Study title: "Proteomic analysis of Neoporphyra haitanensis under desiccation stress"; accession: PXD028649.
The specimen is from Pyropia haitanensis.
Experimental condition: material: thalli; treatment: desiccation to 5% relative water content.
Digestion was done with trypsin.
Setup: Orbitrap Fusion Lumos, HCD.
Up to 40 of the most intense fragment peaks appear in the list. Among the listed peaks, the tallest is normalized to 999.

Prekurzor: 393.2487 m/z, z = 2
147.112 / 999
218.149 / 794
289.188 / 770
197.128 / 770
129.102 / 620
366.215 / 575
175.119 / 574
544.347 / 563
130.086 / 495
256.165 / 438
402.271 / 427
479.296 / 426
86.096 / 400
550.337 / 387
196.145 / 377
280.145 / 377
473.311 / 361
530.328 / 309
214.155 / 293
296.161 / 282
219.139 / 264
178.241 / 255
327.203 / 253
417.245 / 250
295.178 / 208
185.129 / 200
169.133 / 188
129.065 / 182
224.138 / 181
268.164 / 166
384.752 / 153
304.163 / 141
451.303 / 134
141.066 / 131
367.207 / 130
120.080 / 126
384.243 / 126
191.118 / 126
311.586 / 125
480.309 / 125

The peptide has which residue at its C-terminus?
K, that is, lysine.

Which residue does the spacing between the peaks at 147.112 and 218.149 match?
Difference 71.037, in line with alanine (A) (residue mass 71.037).

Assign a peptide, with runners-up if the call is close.
  QLAAIAAK (very high, 99%)

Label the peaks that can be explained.
86.096,imm. L/I
129.102,y1-H2O
130.086,y1-NH3
147.112,y1
185.129,int LA
214.155,a2
218.149,y2
224.138,b2-H2O
256.165,int LAA
289.188,y3
295.178,b3-H2O
296.161,b3-NH3
327.203,int AAIA
366.215,b4-H2O
384.243,prec-H2O^2
402.271,y4
473.311,y5
479.296,b5-H2O
544.347,y6
550.337,b6-H2O

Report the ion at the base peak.
The peak at m/z 147.112 comes from y1, that is, the last residue (K), charge 1+.

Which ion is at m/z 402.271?
The peak at m/z 402.271 comes from y4, that is, the last 4 residues (IAAK), charge 1+.

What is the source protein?
Uncharacterized protein (I4F81_007602, A0ACC3C4H2, Pyropia yezoensis), residues 264 to 271.

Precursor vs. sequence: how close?
m/z (calc) = 393.2476; error = +2.7 ppm.